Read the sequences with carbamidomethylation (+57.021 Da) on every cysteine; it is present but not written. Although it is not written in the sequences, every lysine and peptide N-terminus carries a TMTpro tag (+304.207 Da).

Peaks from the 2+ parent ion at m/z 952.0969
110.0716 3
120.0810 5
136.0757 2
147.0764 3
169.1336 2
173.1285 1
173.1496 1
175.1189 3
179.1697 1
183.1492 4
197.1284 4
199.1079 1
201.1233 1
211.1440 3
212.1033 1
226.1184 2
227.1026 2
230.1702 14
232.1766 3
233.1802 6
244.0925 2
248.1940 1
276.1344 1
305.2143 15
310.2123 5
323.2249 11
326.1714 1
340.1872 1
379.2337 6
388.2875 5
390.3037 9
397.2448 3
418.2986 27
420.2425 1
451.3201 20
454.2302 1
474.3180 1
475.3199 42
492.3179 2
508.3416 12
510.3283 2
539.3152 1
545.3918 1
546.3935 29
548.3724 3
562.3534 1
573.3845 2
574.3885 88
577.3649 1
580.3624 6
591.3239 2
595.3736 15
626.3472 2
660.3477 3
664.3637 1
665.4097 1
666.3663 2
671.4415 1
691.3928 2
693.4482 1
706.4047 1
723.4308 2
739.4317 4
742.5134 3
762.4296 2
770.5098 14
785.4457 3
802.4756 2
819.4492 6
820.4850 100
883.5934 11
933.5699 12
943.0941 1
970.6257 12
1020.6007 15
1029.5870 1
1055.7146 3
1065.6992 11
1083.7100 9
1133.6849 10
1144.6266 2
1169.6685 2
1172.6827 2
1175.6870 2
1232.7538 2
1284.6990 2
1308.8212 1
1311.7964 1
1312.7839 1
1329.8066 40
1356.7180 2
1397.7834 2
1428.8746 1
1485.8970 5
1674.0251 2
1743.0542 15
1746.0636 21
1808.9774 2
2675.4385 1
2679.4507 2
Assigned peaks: y1 (451.3201) | y2 (508.3416) | y3 (595.3736) | y4 (723.4308) | y5 (820.4850) | y6 (933.5699) | y7 (1020.6007) | y8 (1133.6849) | y9 (1232.7538) | y10 (1329.8066) | y10(2+) (665.4097) | y11 (1428.8746) | y12 (1485.8970) | b1 (418.2986) | b2 (475.3199) | b3 (574.3885) | b4 (671.4415) | b5 (770.5098) | b6 (883.5934) | b7 (970.6257) | b8 (1083.7100) | b10 (1308.8212) | y3-H2O (577.3649) | y4-NH3 (706.4047) | y5-H2O (802.4756) | y10-H2O (1311.7964) | y10-NH3 (1312.7839) | b8-H2O (1065.6992) | a1 (390.3037) | a3 (546.3935) | a5 (742.5134) | a8 (1055.7146) | precursor-H2O(2+) (943.0941) | int VP-CO (169.1336) | int LS-CO (173.1285) | int LP-CO (183.1492) | int VP (197.1284) | int LS (201.1233) | int LP (211.1440) | int PQ (226.1184) | int PVL (310.2123) | int PVLS (397.2448) | int PVLSL (510.3283) | whole tag (305.2143)
Best match: LGVPVLSLPQSGK (almost certain)
Formula: C75[13C]14H153N17[15N]4O23
Monoisotopic mass: 1902.1799 Da
Precursor error: -0.4 ppm
Bonds covered: 12 of 12
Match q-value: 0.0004
Source protein: Malonate--CoA ligase ACSF3, mitochondrial (ACSF3, A0A9F5MUZ1)
Protein positions: 193-205
Precursor neutral mass: 1902.179 Da

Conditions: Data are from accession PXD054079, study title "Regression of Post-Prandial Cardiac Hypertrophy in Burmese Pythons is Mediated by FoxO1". Taxonomy: Python bivittatus. Sample conditions: material: heart ventricle tissue; mixed: pooled feeding timepoints (TMT multiplex). Digestion was done with trypsin. Data were collected on Q Exactive HF-X. The peak lists were processed by MaxQuant, which moves fragments of known charge to their 1+ m/z.